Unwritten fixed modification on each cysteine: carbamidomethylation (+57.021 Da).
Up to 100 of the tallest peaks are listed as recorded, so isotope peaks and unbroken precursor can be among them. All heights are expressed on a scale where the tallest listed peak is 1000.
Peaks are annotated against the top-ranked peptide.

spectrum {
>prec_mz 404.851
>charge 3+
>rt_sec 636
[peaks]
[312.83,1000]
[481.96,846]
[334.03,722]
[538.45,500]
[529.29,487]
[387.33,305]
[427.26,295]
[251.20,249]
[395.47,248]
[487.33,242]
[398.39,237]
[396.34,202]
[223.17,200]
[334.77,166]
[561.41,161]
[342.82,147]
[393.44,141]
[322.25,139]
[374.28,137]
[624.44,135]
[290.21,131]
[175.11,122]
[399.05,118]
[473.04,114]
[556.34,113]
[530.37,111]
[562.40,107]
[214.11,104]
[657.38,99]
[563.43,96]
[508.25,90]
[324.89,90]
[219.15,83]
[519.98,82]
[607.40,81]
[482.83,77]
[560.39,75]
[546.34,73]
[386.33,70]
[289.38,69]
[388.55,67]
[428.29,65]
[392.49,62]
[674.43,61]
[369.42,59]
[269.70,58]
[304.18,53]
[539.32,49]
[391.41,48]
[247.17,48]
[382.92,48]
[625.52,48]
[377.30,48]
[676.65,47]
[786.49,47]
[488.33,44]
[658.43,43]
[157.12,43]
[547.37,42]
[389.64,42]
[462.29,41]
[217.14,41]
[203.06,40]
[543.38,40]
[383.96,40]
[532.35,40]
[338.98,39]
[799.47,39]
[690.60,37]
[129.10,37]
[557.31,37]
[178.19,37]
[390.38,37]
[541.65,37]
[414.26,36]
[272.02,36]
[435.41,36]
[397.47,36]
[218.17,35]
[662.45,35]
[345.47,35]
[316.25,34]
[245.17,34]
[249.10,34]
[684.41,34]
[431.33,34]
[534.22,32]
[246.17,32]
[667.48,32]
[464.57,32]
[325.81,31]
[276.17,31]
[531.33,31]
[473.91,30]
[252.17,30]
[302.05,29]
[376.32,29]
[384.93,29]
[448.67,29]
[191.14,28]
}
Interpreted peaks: [(175.11, "y1"), (214.11, "y3^2"), (223.17, "a2"), (251.20, "b2"), (290.21, "y2"), (342.82, "y5^2"), (399.05, "precursor-H2O^3"), (414.26, "b3"), (427.26, "y3"), (428.29, "y3 iso1"), (481.96, "y7^2"), (519.98, "b8^2"), (529.29, "b4"), (530.37, "b4 iso1"), (538.45, "y8^2"), (556.34, "y4"), (557.31, "y4 iso1"), (657.38, "b5"), (658.43, "b5 iso1"), (684.41, "y5"), (799.47, "y6")]
Leading candidate: HIYDQEHDR
Confidence in the match: firm
Formula: C51H73N17O18
Bond coverage: 8 of 8
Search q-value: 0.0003
From protein: Methylthioribose kinase (mtnK, O31663)
Position in protein: 48-56
Taxon: Bacillus subtilis
Measured neutral mass: 1211.531 Da
Order not shown by the fragments: none

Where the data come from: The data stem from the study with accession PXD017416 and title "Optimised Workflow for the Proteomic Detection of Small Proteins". Sample from Bacillus subtilis subsp. subtilis str. 168. Enzyme: trypsin. Fragment ions were generated by CID. Fragment tolerance: 0.5 m/z.